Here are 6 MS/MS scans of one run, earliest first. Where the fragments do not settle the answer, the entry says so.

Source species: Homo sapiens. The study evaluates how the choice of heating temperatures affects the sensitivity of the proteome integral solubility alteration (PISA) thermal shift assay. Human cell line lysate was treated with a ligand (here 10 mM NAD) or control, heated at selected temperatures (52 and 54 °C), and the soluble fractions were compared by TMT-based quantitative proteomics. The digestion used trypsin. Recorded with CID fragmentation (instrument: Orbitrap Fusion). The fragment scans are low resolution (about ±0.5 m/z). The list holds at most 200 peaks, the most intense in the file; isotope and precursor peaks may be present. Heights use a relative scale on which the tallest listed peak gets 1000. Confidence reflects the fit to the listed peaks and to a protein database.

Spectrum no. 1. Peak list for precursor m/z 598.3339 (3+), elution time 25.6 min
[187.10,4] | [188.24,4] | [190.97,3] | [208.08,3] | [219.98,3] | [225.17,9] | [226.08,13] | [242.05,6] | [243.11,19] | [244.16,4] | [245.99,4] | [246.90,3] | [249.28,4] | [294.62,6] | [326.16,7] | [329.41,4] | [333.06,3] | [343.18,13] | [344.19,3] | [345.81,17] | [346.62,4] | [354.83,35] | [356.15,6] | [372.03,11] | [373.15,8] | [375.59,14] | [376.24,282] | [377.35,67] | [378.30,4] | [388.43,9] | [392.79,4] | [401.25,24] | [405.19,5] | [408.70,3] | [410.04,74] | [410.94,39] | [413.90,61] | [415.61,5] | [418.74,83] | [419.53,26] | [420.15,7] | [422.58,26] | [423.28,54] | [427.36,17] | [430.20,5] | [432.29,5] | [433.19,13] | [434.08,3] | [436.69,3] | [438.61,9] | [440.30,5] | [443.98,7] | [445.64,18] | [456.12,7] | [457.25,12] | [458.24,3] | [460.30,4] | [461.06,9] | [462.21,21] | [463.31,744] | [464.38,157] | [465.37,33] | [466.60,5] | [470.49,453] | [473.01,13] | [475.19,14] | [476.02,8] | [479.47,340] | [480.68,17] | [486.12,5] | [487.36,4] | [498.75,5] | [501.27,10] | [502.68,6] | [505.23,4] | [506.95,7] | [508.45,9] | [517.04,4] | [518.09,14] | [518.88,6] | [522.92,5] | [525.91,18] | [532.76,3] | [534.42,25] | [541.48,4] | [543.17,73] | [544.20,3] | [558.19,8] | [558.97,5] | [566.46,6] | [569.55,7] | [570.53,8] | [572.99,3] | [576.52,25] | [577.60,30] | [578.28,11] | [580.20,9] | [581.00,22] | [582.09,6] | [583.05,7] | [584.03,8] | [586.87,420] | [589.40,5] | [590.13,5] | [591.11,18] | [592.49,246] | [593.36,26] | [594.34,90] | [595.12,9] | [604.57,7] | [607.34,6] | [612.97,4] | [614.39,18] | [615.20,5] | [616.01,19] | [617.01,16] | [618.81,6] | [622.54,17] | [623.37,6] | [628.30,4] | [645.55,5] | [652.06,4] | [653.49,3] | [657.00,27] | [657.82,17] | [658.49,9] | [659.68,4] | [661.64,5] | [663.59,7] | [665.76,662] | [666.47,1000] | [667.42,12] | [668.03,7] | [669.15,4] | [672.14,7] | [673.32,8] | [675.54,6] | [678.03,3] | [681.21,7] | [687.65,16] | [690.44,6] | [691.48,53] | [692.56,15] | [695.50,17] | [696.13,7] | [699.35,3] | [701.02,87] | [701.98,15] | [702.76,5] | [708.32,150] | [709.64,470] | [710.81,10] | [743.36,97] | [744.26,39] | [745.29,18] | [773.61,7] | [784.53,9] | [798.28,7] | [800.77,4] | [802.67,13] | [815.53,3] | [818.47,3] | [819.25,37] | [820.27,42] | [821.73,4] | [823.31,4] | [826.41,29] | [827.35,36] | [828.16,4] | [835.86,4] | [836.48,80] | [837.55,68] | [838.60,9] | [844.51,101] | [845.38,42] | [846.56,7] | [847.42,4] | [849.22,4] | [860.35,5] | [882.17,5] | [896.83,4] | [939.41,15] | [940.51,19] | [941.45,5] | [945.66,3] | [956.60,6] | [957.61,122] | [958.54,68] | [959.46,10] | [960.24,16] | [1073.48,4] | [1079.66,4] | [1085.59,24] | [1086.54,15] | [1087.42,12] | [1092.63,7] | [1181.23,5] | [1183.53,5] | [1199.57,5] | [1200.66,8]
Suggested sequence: (+229.16)-EAALETIQNMSK(+229.16) (near certain, 99%)
Peak assignments:
y1	376.24
y2	463.31
y3	594.34
y4	708.32
y4^2+	354.83
y5	836.48
y5^2+	418.74
b5	743.36
b6	844.51
b7	957.61
b7^2+	479.47
b8	1085.59
b10^2+	665.76
b11^2+	709.64
b6-H2O	826.41
b6-H2O^2+	413.90
b7-H2O^2+	470.49
b8-H2O^2+	534.42
b10-H2O^2+	657.00
parent-H2O^3+	592.49
y1 iso1	377.35
y2 iso1	464.38
b5 iso1	744.26
b6 iso1	845.38
b7 iso1	958.54
b8 iso1	1086.54

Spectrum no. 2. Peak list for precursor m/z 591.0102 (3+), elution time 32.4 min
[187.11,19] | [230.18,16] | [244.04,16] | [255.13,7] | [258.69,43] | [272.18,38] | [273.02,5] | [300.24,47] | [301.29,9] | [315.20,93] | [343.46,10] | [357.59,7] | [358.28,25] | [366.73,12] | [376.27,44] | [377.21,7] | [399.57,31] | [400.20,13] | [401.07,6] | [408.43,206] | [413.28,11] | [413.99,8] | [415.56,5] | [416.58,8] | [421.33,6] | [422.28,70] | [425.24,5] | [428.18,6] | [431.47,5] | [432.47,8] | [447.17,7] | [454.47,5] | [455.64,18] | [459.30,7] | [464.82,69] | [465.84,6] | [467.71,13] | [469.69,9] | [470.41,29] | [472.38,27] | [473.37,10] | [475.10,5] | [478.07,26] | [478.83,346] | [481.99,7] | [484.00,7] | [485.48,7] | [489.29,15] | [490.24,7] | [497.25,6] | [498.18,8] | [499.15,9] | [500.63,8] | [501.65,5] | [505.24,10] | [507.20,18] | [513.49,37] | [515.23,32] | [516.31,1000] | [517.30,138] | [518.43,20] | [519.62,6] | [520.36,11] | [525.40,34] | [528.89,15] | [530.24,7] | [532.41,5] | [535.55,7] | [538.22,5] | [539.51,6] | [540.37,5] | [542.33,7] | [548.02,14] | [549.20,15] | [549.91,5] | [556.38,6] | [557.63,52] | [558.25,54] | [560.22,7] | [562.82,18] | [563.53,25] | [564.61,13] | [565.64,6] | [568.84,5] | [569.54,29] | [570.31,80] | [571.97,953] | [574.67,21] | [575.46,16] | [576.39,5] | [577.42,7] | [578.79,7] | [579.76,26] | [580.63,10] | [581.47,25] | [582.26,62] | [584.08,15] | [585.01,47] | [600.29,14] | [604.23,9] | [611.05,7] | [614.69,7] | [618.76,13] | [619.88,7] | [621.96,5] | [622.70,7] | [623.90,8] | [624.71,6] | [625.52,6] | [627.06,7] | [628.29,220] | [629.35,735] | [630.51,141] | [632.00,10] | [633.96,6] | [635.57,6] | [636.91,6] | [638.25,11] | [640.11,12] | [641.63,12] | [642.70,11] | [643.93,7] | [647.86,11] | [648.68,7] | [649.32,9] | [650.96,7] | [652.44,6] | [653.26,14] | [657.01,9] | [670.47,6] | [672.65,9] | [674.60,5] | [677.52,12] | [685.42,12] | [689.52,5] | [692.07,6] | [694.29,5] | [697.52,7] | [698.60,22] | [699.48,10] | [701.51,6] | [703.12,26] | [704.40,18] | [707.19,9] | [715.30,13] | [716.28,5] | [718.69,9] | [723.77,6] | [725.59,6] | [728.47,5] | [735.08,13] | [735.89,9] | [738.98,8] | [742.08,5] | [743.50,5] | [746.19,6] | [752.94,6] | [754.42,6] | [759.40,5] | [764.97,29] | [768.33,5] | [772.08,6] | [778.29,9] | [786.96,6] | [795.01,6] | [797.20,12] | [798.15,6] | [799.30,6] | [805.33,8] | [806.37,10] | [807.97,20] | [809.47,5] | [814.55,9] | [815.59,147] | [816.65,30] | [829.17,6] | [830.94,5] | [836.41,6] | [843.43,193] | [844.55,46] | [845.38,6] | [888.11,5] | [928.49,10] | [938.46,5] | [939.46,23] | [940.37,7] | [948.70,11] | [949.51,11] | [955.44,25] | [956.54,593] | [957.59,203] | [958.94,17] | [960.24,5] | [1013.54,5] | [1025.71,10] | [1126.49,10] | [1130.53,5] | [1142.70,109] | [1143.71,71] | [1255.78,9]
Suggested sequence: (+229.16)-LEQDQLWIGT(-18.01)K(+229.16) (very likely, 85%)
Peak assignments:
y1	376.27
y3	516.31
y3^2+	258.69
y4	629.35
y5	815.59
y5^2+	408.43
y6^2+	464.82
b2	472.38
b5	843.43
b5^2+	422.28
b6	956.54
b6^2+	478.83
b7	1142.70
b7^2+	571.97
b8^2+	628.29
b10^2+	698.60
b3-H2O	582.26
b6-NH3	939.46
y4^2+ or a1	315.20
parent-H2O^3+	585.01
y1 iso1	377.21
b2 iso1	473.37
y3 iso1	517.30
y4 iso1	630.51
y5 iso1	816.65
b5 iso1	844.55
b6-NH3 iso1	940.37
b6 iso1	957.59
b7 iso1	1143.71

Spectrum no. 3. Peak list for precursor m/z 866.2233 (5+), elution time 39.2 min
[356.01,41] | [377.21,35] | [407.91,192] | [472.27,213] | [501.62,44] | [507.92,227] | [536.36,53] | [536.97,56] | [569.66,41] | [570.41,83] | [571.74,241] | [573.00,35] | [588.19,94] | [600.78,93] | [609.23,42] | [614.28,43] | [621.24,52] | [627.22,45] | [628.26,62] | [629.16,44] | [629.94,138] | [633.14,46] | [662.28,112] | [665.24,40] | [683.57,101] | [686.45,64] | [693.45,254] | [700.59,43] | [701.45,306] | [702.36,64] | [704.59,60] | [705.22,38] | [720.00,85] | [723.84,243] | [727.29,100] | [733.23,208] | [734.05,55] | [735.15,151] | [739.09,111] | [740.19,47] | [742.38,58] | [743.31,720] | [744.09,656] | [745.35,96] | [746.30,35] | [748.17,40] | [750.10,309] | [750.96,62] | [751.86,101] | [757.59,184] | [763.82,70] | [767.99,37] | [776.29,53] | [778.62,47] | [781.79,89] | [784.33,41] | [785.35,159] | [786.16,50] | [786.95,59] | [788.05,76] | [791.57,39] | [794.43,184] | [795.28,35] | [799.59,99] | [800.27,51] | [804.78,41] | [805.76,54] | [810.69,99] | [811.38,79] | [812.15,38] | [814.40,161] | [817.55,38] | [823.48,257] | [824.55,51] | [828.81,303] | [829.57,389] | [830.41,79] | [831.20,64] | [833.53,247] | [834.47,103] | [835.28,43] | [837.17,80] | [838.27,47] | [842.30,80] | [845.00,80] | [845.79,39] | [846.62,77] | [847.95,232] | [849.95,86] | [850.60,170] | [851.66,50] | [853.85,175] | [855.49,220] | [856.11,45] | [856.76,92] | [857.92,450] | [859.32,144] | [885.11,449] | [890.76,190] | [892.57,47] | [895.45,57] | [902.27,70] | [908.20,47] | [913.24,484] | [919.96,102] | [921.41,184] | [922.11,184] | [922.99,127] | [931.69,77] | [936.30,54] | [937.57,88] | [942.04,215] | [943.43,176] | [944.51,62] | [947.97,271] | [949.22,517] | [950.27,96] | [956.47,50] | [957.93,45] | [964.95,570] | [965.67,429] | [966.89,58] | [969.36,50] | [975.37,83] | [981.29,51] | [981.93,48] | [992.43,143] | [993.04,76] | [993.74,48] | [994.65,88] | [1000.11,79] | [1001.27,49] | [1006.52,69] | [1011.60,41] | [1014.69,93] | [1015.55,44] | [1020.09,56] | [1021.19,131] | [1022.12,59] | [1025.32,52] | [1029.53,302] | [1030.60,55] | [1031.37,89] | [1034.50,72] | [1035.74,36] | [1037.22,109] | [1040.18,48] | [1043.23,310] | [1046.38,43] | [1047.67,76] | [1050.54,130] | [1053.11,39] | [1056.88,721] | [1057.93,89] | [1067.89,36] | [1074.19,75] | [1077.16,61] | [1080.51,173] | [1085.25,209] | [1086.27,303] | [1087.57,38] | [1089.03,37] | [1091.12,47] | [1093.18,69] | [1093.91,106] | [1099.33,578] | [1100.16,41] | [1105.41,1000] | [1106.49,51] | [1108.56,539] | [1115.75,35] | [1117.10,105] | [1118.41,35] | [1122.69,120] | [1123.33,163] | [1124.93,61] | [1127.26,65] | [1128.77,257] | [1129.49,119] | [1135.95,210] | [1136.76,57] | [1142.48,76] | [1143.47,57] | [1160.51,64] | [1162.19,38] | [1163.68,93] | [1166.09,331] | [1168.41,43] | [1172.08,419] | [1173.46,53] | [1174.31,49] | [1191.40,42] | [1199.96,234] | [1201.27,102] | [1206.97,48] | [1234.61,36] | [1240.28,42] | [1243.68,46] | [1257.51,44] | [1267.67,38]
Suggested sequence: (+229.16)-EAASLLEAGEERPGEQSQGTQSQGSALQDPEC(+57.02)FAHLLR isolated at M+1 (toss-up, 60%); alternatively (+229.16)-EAASLLEAGEERPGEQSQGTQ(+0.98)SQGSALQDPEC(+57.02)FAHLLR (long shot, 15%)
The extra dalton could be deamidation or an isotope peak.
Peak assignments, taking the likeliest candidate:
y9	1142.48
y10	1257.51
y12^2+	750.10
y17^2+	964.95
y21^2+	1172.08
y28^3+	1043.23
y29^3+	1086.27
b4	588.19
b5	701.45
b6	814.40
b7	943.43
b8	1014.69
b12^2+	743.31
b15^2+	885.11
b16^2+	949.22
b18^2+	1056.88
b19^2+	1085.25
b5 iso1	702.36
b7 iso1	944.51
b8 iso1	1015.55
y9 iso1	1143.47

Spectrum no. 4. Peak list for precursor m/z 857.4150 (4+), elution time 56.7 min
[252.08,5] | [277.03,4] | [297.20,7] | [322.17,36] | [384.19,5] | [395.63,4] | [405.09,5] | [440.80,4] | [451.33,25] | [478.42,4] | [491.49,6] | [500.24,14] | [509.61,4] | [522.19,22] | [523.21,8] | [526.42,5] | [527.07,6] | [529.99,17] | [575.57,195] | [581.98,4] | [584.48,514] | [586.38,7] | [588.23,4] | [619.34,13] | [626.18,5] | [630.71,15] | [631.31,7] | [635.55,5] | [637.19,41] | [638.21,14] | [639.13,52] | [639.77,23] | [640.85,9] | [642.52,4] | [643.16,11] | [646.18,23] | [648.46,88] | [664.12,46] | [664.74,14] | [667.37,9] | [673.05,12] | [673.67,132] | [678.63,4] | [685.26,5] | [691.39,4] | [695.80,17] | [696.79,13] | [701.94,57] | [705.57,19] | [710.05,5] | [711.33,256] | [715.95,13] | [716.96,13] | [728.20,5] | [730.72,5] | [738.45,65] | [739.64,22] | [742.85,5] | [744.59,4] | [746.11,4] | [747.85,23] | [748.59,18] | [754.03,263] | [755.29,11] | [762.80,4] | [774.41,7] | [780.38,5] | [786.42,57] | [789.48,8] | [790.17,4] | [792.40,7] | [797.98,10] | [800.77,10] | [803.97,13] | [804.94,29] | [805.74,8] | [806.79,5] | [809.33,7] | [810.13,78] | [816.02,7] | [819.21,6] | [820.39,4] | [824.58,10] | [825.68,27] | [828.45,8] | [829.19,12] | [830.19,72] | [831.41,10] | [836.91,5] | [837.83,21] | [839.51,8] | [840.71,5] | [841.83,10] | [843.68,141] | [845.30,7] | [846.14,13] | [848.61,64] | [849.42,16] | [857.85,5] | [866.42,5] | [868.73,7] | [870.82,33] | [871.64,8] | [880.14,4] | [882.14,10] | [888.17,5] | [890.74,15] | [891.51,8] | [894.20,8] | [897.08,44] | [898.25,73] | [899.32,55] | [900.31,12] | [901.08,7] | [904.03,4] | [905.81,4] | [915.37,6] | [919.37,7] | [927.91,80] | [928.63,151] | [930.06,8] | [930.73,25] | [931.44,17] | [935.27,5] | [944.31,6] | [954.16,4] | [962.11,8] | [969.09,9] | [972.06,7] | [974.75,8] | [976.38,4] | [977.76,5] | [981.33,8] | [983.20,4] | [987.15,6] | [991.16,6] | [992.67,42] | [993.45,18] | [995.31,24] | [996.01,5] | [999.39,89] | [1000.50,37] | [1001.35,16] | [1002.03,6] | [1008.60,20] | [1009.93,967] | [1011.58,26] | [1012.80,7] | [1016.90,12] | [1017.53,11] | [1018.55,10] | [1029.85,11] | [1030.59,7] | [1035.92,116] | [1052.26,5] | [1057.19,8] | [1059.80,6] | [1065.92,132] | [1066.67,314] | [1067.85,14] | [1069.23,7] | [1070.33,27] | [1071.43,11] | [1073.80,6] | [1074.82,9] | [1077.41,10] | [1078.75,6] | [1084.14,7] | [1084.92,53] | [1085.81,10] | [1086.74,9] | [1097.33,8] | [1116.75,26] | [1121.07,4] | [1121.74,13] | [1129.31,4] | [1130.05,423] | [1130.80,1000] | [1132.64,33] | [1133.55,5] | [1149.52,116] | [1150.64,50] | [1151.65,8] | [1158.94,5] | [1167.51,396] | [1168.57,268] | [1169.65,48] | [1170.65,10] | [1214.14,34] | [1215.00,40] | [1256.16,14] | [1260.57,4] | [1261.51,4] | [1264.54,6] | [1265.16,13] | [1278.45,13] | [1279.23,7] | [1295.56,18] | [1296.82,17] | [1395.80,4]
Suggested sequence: (+229.16)-NC(+57.02)VVLSDIHIDIMDYIQPATC(+57.02)TDAEFR isolated at M+1 (near certain, 99%)
Peak assignments:
y2	322.17
y3	451.33
y4	522.19
y5	637.19
y6	738.45
y7	898.25
y8	999.39
y9	1070.33
y10	1167.51
y10^2+	584.48
y11^2+	648.46
y13^2+	786.42
y14^2+	843.68
b12^2+	804.94
b14^2+	927.91
b15^2+	1009.93
b16^2+	1065.92
b17^2+	1130.05
b19^2+	1214.14
y10-H2O	1149.52
y4 iso1	523.21
y5 iso1	638.21
y6 iso1	739.64
y9 iso1	1071.43
y10-H2O iso1	1150.64
y10 iso1	1168.57

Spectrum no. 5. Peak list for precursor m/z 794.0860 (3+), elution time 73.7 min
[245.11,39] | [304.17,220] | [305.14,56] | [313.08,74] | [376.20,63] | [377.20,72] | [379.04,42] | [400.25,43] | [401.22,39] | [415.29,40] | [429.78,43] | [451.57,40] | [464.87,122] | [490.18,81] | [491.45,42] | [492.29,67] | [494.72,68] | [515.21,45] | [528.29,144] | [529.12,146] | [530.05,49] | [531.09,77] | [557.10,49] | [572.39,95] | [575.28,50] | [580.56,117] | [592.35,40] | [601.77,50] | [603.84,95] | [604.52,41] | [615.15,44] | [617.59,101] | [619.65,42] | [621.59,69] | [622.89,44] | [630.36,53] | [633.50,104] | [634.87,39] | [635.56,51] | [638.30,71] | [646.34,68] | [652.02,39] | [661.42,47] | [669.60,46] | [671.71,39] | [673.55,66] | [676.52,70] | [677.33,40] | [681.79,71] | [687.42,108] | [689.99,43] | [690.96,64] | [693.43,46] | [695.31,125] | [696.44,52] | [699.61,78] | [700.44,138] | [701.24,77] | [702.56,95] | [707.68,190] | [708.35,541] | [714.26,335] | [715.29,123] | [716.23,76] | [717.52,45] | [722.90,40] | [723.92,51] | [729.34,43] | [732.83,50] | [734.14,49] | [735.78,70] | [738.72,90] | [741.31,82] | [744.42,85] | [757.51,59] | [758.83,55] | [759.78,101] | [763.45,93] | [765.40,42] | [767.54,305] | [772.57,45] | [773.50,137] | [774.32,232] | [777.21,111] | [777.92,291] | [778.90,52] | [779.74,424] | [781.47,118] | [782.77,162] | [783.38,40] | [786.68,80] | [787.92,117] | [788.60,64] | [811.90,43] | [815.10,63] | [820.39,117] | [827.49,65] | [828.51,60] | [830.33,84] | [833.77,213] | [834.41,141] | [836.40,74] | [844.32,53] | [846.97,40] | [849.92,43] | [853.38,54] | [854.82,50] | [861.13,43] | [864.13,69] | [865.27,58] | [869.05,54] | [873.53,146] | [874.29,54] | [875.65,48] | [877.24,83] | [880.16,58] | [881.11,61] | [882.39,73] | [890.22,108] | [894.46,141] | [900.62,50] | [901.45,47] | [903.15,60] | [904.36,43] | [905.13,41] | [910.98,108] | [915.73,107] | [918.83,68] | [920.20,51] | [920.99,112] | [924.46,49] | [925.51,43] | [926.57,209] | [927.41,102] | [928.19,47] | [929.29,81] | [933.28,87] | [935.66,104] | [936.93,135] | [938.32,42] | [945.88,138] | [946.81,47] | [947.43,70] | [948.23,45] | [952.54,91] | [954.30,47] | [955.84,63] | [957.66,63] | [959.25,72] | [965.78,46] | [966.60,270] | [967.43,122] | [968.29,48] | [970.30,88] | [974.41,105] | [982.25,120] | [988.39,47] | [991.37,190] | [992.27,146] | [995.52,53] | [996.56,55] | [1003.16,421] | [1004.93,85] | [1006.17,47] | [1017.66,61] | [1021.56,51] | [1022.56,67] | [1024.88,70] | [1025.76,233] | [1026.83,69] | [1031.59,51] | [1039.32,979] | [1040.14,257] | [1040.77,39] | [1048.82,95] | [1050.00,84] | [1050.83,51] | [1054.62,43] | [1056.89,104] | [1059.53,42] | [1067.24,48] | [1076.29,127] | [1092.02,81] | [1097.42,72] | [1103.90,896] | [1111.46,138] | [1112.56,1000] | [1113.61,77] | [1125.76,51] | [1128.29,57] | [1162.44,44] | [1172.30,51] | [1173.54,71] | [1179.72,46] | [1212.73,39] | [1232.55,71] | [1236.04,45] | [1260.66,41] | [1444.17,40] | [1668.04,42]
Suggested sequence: none found

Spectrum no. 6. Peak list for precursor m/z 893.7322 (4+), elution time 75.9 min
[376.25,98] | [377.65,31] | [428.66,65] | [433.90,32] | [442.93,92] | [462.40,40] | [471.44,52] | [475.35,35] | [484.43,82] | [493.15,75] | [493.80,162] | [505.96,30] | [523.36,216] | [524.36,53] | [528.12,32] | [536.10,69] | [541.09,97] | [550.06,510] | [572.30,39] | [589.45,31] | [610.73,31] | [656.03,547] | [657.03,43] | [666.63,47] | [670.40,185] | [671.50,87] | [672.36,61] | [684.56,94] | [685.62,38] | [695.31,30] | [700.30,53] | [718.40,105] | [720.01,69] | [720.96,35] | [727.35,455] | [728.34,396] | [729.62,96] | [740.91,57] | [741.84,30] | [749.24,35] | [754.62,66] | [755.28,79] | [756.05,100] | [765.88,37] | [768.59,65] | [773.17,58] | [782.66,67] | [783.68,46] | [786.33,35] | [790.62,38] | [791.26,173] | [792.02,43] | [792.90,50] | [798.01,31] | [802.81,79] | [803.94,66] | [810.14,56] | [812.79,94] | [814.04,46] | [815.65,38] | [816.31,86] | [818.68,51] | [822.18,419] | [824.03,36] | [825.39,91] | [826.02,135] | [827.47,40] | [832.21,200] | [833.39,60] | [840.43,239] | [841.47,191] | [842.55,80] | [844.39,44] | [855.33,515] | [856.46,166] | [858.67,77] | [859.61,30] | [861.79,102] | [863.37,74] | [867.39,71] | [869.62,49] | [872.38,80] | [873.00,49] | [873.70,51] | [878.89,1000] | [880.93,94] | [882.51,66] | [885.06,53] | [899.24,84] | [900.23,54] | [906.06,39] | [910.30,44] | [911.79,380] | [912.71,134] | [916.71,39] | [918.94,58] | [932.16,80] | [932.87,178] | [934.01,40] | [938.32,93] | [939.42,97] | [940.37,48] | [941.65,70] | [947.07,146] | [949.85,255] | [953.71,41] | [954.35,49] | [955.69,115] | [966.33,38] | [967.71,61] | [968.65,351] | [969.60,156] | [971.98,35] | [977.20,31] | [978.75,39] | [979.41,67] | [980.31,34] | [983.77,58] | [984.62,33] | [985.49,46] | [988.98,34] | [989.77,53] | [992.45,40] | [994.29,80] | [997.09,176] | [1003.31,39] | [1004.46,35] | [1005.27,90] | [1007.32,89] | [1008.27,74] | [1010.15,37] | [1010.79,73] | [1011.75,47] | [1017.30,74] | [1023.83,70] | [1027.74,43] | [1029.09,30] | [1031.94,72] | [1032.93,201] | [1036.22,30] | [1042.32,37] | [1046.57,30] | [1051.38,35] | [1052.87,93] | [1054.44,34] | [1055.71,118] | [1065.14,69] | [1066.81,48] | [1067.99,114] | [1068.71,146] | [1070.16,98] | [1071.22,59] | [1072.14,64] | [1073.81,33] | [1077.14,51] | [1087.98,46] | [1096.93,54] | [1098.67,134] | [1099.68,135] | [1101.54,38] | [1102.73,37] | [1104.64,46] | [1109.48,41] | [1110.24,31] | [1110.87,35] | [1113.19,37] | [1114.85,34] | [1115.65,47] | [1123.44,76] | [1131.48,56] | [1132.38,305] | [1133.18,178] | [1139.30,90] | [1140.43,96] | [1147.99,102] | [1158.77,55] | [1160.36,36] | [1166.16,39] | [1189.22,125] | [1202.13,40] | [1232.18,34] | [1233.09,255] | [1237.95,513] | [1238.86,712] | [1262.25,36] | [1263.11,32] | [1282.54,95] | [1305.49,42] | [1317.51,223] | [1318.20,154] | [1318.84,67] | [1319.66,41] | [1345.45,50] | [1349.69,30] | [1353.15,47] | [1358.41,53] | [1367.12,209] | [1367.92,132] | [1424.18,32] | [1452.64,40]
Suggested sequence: (+229.16)-RTGPAATTLPDGAAAESLVESSEVAVIGFFK(+229.16) with a sodium ion in place of a proton (+21.982 Da); the site is not settled (very likely, 90%)
Peak assignments:
y1	376.25
y2	523.36
y3	670.40
y4	727.35
y5	840.43
y6	939.42
y9	1238.86
y13^2+	832.21
y18^2+	1067.99
y21^2+	1189.22
y22^2+	1237.95
b7^2+	442.93
b8	985.49
b9	1098.67
b9^2+	550.06
b11^2+	656.03
b15^2+	791.26
b16^2+	855.33
b17^2+	899.24
b18^2+	955.69
b19^2+	1005.27
b25^2+	1317.51
b26^2+	1367.12
y2 iso1	524.36
y3 iso1	671.50
y6 iso1	940.37